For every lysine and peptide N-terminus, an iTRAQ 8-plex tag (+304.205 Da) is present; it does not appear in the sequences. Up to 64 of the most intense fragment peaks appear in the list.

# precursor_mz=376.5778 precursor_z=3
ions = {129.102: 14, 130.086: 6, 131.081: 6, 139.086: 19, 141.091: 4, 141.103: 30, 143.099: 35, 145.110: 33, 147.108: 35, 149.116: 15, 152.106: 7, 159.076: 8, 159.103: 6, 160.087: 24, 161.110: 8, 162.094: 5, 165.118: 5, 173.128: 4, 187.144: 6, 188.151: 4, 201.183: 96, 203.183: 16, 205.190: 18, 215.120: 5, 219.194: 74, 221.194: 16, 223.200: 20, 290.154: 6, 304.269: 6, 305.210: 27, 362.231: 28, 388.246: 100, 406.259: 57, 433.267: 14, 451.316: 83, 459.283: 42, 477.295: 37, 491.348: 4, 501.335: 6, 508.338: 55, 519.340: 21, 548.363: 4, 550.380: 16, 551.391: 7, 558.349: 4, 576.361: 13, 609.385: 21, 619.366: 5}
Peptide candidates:
1. TLLALHR: fair
Observed mass: 1126.712 Da
Ions assigned:
| m/z | ion |
|---|---|
| 609.385 | y5 |
| 406.259 | b1 |
| 519.340 | b2 |
| 501.335 | b2-H2O |
| 491.348 | a2 |
| 305.210 | tag ion |

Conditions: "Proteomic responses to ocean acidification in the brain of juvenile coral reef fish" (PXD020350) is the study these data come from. Species: Acanthochromis polyacanthus. Recorded for this sample: material: whole brain; time: juvenile, 5 weeks old; extract: protein, tryptic peptides, SCX fractionated; mixed channels: control and elevated CO2 (short-term, long-term, inter-generational) for sensitive and tolerant parental phenotypes. Proteolytic enzyme: trypsin. Instrument = Q Exactive HF.